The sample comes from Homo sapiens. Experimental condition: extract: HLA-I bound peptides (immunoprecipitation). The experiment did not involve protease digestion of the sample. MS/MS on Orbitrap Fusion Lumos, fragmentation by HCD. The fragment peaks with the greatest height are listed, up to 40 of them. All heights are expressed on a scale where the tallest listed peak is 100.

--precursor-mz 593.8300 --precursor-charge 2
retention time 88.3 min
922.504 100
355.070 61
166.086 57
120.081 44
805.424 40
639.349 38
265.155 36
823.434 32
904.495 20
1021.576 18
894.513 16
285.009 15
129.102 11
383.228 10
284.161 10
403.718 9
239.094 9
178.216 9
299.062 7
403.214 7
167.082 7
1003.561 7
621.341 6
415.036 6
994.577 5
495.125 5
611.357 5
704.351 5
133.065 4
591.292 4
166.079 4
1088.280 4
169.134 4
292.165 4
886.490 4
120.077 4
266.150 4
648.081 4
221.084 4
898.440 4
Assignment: KYFSLPSVVF
Certainty: 99%
PTMs: none; Formula: C60H87N11O14; Calculated monoisotopic mass: 1185.6434 Da; Precursor error: +1.7 ppm; Cleavages seen: 5 of 9; Neutral mass: 1185.645 Da
Fragment assignments:
imm F 120.081
y1 166.086
y2 265.155
internal-PSV-H2O 266.150
internal-PSV 284.161
b2 292.165
internal-PSVV 383.228
b7-H2O++ 403.214
a5 611.357
b5-H2O 621.341
b5 639.349
b7-H2O 805.424
b7 823.434
a8 894.513
b8-H2O 904.495
b8 922.504
b9-H2O 1003.561
b9 1021.576